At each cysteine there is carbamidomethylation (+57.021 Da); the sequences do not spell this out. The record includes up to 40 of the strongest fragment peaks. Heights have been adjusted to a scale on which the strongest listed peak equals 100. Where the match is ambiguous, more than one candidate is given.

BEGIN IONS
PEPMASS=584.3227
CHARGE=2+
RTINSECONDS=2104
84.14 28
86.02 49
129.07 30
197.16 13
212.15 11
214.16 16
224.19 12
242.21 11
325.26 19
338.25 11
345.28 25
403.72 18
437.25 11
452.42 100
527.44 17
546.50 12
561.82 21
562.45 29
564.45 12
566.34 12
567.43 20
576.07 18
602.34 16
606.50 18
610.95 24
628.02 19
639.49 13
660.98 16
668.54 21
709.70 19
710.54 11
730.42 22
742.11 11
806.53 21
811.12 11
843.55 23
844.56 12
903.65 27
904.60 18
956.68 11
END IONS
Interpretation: NPLLQDAAPTK 99%
Formula: C51H86N14O17 | Theoretical neutral mass: 1166.6295 Da | Explained intensity: 33% | Cleavages seen: 6 of 10 | Species: Toxoplasma gondii
Assignments:
86.02 imm L/I
129.07 y1-H2O
345.28 y3
843.55 y8
730.42 y7
806.53 b8-NH3
325.26 b3
527.44 y10++
602.34 y6
844.56 y8 M+1
566.34 b5
212.15 b2
956.68 y9

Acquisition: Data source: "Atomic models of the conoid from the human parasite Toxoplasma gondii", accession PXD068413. The material is from Toxoplasma gondii. Peptides were generated by digestion with trypsin. Instrument = Orbitrap Eclipse. Low-resolution MS/MS; allow 0.5 m/z on fragment masses.